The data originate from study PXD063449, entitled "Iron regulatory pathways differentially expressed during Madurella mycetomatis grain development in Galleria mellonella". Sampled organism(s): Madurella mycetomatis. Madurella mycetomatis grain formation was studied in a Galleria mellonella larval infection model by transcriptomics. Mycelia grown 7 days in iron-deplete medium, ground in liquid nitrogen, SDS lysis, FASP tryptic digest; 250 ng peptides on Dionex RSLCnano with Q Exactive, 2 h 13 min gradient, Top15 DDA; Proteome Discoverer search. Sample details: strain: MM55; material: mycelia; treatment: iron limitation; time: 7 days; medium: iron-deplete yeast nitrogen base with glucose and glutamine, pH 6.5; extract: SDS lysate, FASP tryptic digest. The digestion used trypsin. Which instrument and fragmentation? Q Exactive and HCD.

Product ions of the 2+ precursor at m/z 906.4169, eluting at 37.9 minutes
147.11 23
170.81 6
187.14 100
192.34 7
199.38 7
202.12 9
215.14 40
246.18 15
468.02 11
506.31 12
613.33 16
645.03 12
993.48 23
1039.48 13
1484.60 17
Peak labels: y_1 +K 147.11, y_2 +V 246.18, y_5 +GFY 613.33, y_8 +HNE 993.48, y_12 1484.60, b_2 +TI 215.14, a_2 187.14
Candidates:
1. TILDC[Carbamidomethyl]SEHNEGFYVK, 90%
Mods: carbamidomethylation on C5; Calculated mass: 1810.8196 Da; Explained intensity: 75%; Source protein: Glucosamine 6-phosphate N-acetyltransferase (MMYC01_204020, A0A175W513); Residues: 141-155; Protein's organism: Madurella mycetomatis; Order not shown by the fragments: T1-I2, D4-E7, H8-E10, G11-Y13